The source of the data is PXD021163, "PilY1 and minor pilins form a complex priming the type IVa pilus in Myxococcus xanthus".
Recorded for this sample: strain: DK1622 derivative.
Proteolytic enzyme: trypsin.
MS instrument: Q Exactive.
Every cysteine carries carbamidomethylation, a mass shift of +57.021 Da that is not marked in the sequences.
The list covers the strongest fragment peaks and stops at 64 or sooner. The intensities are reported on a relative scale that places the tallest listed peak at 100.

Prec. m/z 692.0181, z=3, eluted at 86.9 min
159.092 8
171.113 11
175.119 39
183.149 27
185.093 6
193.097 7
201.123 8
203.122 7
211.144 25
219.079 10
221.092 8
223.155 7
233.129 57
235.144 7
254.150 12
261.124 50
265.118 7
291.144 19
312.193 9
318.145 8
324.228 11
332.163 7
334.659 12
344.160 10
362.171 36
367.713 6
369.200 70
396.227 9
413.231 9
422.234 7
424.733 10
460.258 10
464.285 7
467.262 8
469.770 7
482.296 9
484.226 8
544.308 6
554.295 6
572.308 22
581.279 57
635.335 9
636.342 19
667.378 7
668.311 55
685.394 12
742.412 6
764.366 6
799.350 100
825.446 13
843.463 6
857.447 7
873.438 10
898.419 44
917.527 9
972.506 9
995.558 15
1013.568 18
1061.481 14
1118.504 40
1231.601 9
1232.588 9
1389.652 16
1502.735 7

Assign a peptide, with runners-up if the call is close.
PYTPIIGTLGYVMSPDGHR
Confidence: 99%

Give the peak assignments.
175.119: y1
369.200: y3
484.226: y4
581.279: y5
291.144: y5^2
668.311: y6
334.659: y6^2
799.350: y7
898.419: y8
1061.481: y9
1118.504: y10
1231.601: y11
1389.652: y13
1502.735: y14
261.124: b2
362.171: b3
572.308: b5
685.394: b6
742.412: b7
843.463: b8
1013.568: b10
344.160: b3-H2O
554.295: b5-H2O
667.378: b6-H2O
825.446: b8-H2O
995.558: b10-H2O
233.129: a2
171.113: internal IG
183.149: internal PI-CO
185.093: internal SP
193.097: internal GY-CO
211.144: internal PI
219.079: internal MS
221.092: internal GY
265.118: internal YT
312.193: internal TPI
324.228: internal PII
482.296: internal PIIGT

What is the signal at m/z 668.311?
For m/z 668.311, the assignment is y6: the last 6 residues (SPDGHR), charge 1+.